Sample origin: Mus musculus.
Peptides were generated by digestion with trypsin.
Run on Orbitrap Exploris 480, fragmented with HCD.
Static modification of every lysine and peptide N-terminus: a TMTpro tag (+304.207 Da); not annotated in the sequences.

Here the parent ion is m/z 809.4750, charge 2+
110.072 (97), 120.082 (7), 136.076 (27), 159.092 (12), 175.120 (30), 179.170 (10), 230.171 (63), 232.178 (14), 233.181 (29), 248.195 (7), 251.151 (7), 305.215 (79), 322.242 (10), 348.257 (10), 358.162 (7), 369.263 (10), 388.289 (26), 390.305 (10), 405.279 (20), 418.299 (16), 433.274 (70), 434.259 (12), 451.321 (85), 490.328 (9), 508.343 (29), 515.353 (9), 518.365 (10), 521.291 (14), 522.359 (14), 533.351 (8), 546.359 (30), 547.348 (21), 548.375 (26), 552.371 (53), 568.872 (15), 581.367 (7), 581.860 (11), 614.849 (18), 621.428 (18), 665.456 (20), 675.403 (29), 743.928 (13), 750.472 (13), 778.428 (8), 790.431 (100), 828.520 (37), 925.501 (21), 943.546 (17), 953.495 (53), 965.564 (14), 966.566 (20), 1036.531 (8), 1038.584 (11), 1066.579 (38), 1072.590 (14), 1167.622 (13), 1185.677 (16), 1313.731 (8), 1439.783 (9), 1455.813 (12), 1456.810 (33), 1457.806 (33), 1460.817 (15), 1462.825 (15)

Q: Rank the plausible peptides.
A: QLEDYLTK, 99%

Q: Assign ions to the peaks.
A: 136.08: Y immonium | 305.22: whole tag | 358.16: internal LED | 405.28: a1 | 433.27: b1 | 451.32: y1 | 518.37: a2 | 546.36: b2 | 552.37: y2 | 665.46: y3 | 675.40: b3 | 790.43: b4 | 828.52: y4 | 925.50: a5 | 943.55: y5 | 953.50: b5 | 1038.58: a6 | 1066.58: b6 | 1072.59: y6 | 1167.62: b7 | 1185.68: y7